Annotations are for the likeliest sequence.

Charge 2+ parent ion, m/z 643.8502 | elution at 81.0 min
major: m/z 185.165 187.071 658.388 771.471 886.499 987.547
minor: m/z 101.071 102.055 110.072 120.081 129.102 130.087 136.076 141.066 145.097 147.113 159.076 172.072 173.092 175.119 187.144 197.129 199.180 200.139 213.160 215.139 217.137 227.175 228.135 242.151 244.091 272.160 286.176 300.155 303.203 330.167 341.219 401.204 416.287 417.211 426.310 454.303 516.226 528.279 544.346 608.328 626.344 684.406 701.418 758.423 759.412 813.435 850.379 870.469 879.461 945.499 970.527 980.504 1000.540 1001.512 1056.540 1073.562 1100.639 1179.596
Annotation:
y(1): 147.11
y(3): 303.20
y(4): 416.29
y(5): 544.35
y(6): 658.39
y(7): 771.47
y(8): 886.50
y(9): 987.55
y(10): 1100.64
b(2): 187.07
b(3): 300.16
b(4): 401.20
b(5): 516.23
y(1)-H2O: 129.10
y(1)-NH3: 130.09
y(3)-NH3: 286.18
y(9)-NH3: 970.53
a(2): 159.08
a(3): 272.16
internal-IT-CO: 187.14
internal-IT-H2O: 197.13
internal-LN-CO: 200.14
internal-IT: 215.14
internal-LN: 228.14
internal-QL: 242.15
internal-ITD: 330.17
immonium Q: 101.07
immonium E: 102.06
Interpretation: GEITDLNQLGVK
P(correct): 0.99
Competing matches: -
Mods: none | Molecular formula: C55H95N15O20 | Matched intensity: 62% | Bond coverage: 9 of 11 | Observed mass: 1285.686 Da | Order not shown by the fragments: G1-E2, G10-V11
Another precursor seems to contribute: VIQDFM(ox)AQTGDVEFGKK (3+, m/z 643.65): b(2) 213.16, b(3) 341.22, y(8) 879.46, y(9) 980.50, y(11) 1179.60

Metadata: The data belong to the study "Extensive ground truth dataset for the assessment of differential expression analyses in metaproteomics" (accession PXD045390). Cleavage enzyme: trypsin. Instrument: Orbitrap Exploris 480, HCD.